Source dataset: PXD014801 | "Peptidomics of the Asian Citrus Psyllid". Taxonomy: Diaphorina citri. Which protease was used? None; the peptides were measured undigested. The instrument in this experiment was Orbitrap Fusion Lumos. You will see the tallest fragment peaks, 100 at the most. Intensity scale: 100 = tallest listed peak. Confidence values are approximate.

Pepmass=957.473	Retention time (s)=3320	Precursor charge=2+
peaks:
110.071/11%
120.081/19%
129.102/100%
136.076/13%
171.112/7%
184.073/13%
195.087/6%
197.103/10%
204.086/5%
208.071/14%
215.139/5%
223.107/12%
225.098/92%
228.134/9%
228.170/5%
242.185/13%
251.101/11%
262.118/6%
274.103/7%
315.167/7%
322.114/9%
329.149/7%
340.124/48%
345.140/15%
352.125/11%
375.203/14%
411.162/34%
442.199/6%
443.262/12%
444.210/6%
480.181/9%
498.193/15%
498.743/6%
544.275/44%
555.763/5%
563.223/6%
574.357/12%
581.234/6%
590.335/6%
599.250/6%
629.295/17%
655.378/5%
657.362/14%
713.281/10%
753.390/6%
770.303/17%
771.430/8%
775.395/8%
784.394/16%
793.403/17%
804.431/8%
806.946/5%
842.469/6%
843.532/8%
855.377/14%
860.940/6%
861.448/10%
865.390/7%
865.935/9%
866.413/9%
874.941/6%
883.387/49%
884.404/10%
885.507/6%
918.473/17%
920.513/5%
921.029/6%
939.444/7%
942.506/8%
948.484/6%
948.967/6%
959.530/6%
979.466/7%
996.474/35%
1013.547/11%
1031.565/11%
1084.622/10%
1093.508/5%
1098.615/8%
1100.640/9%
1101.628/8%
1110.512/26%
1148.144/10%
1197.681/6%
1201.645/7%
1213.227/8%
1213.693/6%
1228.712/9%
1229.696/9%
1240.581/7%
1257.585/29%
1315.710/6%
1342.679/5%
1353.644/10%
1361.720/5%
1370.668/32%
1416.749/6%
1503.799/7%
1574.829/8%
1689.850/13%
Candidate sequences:
1. SHDASTNGLINFLKSYF | 99%
Molecular formula: C87H128N22O27; Share of listed intensity explained: 65%; Source protein: Glucose-6-phosphate isomerase (LOC103514039, A0A1S3DAU5); Species: Diaphorina citri; Residues the ladder does not order: S1-H2, K14-S15
Identified fragments: 110.071: immonium H, 120.081: immonium F, 136.076: immonium Y, 171.112: GL internal, 197.103: a2, 223.107: SY-28 internal, 225.098: b2, 228.134: IN internal, 242.185: LK internal, 251.101: SY internal, 262.118: NF internal, 274.103: DAS internal, 322.114: b3-18, 329.149: y2, 340.124: b3, 375.203: INF internal, 411.162: b4, 442.199: b9(2+), 480.181: b5-18, 498.193: b5, 498.743: b10(2+), 544.275: y4, 555.763: b11(2+), 581.234: b6-18, 599.250: b6, 629.295: b12(2+), 657.362: y5, 713.281: b7, 770.303: b8, 784.394: b15-18(2+), 793.403: b15(2+), 804.431: y6, 865.390: b9-18, 865.935: b16-18(2+), 866.413: b16-17(2+), 874.941: b16(2+), 883.387: b9, 918.473: y7, 948.967: p-17(2+), 996.474: b10, 1013.547: y8-18, 1031.565: y8, 1093.508: b11-17, 1110.512: b11, 1201.645: y10, 1257.585: b12, 1315.710: y11, 1342.679: a13, 1353.644: b13-17, 1370.668: b13, 1416.749: y12, 1503.799: y13, 1574.829: y14, 1689.850: y15